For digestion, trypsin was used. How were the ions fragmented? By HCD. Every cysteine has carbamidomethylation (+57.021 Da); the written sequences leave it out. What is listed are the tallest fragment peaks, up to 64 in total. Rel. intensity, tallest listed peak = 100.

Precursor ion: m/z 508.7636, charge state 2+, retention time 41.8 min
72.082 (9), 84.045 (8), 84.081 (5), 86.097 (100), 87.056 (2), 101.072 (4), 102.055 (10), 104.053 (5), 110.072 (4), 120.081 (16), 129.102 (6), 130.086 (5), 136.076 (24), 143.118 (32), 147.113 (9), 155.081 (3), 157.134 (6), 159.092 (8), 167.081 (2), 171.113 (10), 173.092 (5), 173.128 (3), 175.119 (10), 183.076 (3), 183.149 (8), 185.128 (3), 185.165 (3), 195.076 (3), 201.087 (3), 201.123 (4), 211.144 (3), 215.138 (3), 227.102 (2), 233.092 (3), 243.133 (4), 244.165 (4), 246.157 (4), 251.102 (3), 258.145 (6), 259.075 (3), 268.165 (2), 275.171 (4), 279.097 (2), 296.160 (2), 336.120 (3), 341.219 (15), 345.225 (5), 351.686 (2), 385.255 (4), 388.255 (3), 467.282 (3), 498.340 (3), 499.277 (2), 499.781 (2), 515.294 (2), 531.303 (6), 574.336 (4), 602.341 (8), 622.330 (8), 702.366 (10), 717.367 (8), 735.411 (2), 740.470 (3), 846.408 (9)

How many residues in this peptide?
Its length is 9 residues.

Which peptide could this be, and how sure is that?
GLEDAWVAR
Posterior probability: 0.99

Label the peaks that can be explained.
- y1, 175.119
- y2, 246.157
- y3, 345.225
- y4, 531.303
- y5, 602.341
- y6, 717.367
- y7, 846.408
- b2, 171.113
- a2, 143.118
- int LE-CO, 215.138
- int LE, 243.133
- immonium V, 72.082
- immonium E-H2O, 84.045
- immonium L/I, 86.097
- immonium E, 102.055
- immonium W, 159.092

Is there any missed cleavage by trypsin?
Missed cleavages: none.

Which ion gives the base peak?
The ion immonium L/I gives the peak at m/z 86.097; it corresponds to the immonium ion of leucine or isoleucine.